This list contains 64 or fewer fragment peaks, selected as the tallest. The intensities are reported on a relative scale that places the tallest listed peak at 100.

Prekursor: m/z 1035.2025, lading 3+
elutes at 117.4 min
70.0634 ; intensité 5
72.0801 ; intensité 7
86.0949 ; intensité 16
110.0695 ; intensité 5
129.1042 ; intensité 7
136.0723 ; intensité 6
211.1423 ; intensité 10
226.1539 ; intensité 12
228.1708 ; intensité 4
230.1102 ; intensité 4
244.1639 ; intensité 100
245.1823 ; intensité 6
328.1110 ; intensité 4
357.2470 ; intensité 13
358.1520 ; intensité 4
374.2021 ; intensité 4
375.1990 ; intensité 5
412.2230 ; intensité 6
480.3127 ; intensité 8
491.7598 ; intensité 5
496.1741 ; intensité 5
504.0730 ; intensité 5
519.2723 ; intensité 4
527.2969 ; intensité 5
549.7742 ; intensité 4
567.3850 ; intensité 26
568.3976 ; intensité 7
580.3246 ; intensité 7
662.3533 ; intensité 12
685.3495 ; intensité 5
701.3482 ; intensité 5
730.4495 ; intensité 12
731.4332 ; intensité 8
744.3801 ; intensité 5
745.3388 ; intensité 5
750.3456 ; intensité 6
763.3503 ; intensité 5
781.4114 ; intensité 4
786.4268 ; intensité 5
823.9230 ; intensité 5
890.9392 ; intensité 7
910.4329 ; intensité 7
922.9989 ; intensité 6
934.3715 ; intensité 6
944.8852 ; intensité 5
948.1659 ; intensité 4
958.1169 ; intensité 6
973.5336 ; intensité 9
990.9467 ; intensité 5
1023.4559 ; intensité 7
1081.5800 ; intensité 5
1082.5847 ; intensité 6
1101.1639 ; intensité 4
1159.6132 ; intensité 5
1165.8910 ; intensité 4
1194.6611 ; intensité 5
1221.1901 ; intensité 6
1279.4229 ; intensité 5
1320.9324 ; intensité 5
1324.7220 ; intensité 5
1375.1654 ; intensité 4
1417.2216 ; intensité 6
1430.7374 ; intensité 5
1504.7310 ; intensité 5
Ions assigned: 70.0634: imm(P), 72.0801: imm(V), 86.0949: imm(L/I), 211.1423: PL internal, 226.1539: y2-H2O+, 244.1639: y2+, 357.2470: y3+, 567.3850: y5+, 662.3533: b12++, 730.4495: y6+, 890.9392: y14++, 973.5336: y8+, 1081.5800: b10+, 1082.5847: b10+ 13C, 1159.6132: y9+, 1194.6611: b11+, 1430.7374: b24++, 1504.7310: y12+
Hits: {"DKPLAESQVILEYIDETWENYPILPK": 0.90}
Chemical formula: C144H219N31O45
Theoretical neutral mass: 3102.5801 Da
Mass error: +1.8 ppm
Share of listed intensity explained: 52%
Backbone bonds with an ion: 10 of 25
Residues the ladder does not order: D1-I10, Y13-I14, D15-T17, E19-N20, P22-I23, P25-K26

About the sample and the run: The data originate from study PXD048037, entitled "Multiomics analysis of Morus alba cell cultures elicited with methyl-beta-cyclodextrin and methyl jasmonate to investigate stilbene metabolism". The origin of the sample is Morus alba. Protease for the digest: trypsin. Acquisition details: instrument 6550 iFunnel Q-TOF LC/MS, fragmentation CID.